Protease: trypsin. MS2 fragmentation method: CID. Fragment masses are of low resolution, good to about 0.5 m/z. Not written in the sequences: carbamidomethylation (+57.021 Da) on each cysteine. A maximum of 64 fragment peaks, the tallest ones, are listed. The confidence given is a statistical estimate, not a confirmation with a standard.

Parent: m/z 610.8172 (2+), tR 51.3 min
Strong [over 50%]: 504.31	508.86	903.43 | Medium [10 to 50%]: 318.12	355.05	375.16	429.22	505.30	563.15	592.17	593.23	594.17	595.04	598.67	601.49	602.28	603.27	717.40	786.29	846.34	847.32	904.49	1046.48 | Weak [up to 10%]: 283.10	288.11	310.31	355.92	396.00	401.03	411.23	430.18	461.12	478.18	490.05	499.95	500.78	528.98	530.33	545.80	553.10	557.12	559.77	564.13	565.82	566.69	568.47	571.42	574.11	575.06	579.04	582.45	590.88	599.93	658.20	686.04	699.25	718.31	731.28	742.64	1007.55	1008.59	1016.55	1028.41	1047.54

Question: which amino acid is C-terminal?
That is arginine (R).

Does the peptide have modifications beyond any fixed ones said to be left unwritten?
No.

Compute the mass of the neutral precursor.
Taking the proton mass 1.00728 off the m/z and then multiplying by 2 gives 1219.620 Da.

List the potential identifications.
GFIGDQVESIR
How sure: almost certain, 99%

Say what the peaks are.
288.11 -> y2, 318.12 -> b3, 375.16 -> b4 or y3, 490.05 -> b5, 499.95 -> y9-18^2, 504.31 -> y4, 505.30 -> y4 13C, 508.86 -> y9^2, 582.45 -> y10^2, 601.49 -> precursor-18^2, 603.27 -> y5, 699.25 -> b7-18, 717.40 -> b7, 718.31 -> b7 13C, 731.28 -> y6, 846.34 -> y7, 847.32 -> y7 13C, 903.43 -> y8, 904.49 -> y8 13C, 1016.55 -> y9, 1028.41 -> b10-18, 1046.48 -> b10, 1047.54 -> b10 13C

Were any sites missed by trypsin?
No missed cleavages.

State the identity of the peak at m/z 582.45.
m/z: 582.45 | Ion: y10^2 | Description: the last 10 residues (FIGDQVESIR), charge 2+

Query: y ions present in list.
y2, y4, y5, y6, y7, y8, y9 and y10.